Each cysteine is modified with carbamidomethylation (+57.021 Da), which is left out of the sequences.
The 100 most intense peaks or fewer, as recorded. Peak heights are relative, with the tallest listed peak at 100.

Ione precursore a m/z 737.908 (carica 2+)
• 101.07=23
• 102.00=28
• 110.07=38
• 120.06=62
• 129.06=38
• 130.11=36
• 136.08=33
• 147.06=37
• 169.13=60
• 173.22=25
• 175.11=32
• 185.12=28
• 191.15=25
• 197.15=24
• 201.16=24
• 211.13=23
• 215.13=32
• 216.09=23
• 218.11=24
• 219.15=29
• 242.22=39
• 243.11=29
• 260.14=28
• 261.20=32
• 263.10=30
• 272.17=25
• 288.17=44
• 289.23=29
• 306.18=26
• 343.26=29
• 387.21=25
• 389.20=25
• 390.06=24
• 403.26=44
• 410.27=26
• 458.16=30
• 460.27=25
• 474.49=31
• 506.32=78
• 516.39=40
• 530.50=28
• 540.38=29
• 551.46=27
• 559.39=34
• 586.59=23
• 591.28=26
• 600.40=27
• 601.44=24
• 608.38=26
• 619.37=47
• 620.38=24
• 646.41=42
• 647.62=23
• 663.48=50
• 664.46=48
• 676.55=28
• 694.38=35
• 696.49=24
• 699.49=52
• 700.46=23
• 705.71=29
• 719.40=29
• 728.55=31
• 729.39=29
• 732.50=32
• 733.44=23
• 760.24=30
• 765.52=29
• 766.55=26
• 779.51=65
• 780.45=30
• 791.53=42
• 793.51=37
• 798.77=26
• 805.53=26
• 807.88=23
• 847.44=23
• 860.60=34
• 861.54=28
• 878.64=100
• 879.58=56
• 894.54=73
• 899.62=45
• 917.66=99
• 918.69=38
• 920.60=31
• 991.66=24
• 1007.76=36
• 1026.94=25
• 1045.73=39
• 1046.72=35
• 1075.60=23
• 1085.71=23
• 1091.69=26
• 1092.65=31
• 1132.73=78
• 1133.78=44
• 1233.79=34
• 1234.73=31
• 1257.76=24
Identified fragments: 101.07 -> a2 | 129.06 -> b2 | 175.11 -> y1 | 242.22 -> b3 | 288.17 -> y2-H2O | 306.18 -> y2 | 343.26 -> b4 | 506.32 -> y4 | 530.50 -> a6 | 540.38 -> b6-H2O | 619.37 -> y5 | 620.38 -> y5 isotope | 732.50 -> y6 | 860.60 -> y7 | 917.66 -> y8 | 918.69 -> y8 isotope | 1045.73 -> y9 | 1132.73 -> y10 | 1133.78 -> y10 isotope | 1233.79 -> y11 | 1234.73 -> y11 isotope
Match: GALTSQGQLISLMR (secure, 99%)
PTMs: none; Share of listed intensity explained: 25%; Bond coverage: 11 of 13; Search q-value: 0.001; From protein: Glycylpeptide N-tetradecanoyltransferase (TGME49_209160, A0A125YVL2); Protein positions: 53-66; Taxon: Toxoplasma gondii; Neutral mass: 1473.801 Da

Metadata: This one is from Toxoplasma gondii. Proteins were cut into peptides with trypsin. The instrument used was Orbitrap Eclipse. Fragments were measured at unit resolution, so match them within 0.5 m/z.